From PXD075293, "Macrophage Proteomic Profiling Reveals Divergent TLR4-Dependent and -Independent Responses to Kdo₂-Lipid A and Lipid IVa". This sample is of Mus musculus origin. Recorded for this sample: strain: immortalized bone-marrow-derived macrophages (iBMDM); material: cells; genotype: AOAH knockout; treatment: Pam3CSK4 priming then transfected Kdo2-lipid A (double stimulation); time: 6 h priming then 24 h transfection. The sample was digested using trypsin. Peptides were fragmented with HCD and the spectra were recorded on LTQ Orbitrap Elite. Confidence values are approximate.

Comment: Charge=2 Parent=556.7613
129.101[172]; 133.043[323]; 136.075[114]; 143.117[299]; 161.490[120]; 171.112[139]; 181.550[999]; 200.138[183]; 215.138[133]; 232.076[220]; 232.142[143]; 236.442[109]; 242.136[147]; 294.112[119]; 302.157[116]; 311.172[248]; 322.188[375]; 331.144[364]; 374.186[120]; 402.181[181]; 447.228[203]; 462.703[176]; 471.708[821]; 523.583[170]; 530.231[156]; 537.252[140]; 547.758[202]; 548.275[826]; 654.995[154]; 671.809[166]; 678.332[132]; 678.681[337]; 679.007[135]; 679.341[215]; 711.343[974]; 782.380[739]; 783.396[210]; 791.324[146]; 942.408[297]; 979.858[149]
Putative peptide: GLC(+57.02)AYTSQGR (prob. 99%)
Modifications: carbamidomethylation on C3
Precursor error: +0.0 ppm
Explained intensity: 56%
Bond coverage: 6 of 9
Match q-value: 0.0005
Protein match: Valine--tRNA ligase (Vars1, Q9Z1Q9)
Organism: Mus musculus
Precursor neutral mass: 1111.508 Da
Fragment assignments:
129.101[172] <?>; 133.043[323] <imm(C(cam))>; 136.075[114] <imm(Y)>; 143.117[299] <a2>; 161.490[120] <?>; 171.112[139] <b2>; 181.550[999] <?>; 200.138[183] <?>; 215.138[133] <?>; 232.076[220] <int(C(+57.02)A)>; 232.142[143] <y2>; 236.442[109] <?>; 242.136[147] <?>; 294.112[119] <?>; 302.157[116] <?>; 311.172[248] <?>; 322.188[375] <?>; 331.144[364] <b3>; 374.186[120] <a4>; 402.181[181] <b4>; 447.228[203] <y4>; 462.703[176] <y8-H2O^2>; 471.708[821] <y8^2>; 523.583[170] <?>; 530.231[156] <?>; 537.252[140] <?>; 547.758[202] <precursor-H2O^2>; 548.275[826] <y5>; 654.995[154] <?>; 671.809[166] <?>; 678.332[132] <?>; 678.681[337] <?>; 679.007[135] <?>; 679.341[215] <?>; 711.343[974] <y6>; 782.380[739] <y7>; 783.396[210] <?>; 791.324[146] <?>; 942.408[297] <y8>; 979.858[149] <?>